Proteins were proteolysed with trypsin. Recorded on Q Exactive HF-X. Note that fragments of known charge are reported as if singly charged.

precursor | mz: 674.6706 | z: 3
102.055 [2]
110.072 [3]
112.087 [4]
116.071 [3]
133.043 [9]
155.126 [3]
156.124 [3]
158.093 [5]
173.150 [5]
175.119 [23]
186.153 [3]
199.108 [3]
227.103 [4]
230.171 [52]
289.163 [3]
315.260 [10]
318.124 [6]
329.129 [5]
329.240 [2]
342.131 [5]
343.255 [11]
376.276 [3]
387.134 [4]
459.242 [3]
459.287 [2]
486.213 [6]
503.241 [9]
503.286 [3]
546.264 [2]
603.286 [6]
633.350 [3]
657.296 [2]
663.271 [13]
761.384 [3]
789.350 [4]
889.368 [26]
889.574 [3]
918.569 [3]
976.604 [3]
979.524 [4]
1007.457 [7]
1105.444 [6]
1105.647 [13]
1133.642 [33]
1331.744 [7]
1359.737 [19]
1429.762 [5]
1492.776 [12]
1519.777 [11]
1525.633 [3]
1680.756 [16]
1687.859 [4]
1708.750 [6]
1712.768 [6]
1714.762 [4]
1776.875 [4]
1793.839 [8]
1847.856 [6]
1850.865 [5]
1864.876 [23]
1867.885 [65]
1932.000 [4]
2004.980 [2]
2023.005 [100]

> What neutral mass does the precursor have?
2020.990 Da. Working: subtract the proton mass 1.00728 from the m/z, then multiply by 3.

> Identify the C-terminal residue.
Arginine [R].

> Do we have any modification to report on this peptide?
Yes, it bears a TMT 6/10/11-plex tag on the N-terminus, carbamidomethylation on C2, a TMT 6/10/11-plex tag on K4, carbamidomethylation on C9 and carbamidomethylation on C12.

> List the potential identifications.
{"(+229.16)-IC(+57.02)GK(+229.16)SEPEC(+57.02)PAC(+57.02)R": 0.99}

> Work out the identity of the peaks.
y1 175.119; y4 503.241; y5 663.271; y7 889.368; y9 1105.444; b1 343.255; b2 503.286; b4²⁺ 459.287; b6 1133.642; b8 1359.737; b9 1519.777; b11 1687.859; y1-NH3 158.093; y2-NH3 318.124; y4-NH3 486.213; a1 315.260; a6 1105.647; a8 1331.744; internal C(+57.02)PA 329.129; internal PEC(+57.02) 387.134; E immonium 102.055; R-NH3 immonium 112.087; C(cam) immonium 133.043; cleaved tag 230.171

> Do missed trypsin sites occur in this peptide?
Cleavage did not occur after K4; the total is 1.

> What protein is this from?
RNA-binding protein MEX3D (MEX3D, Q86XN8), residues 628 to 640.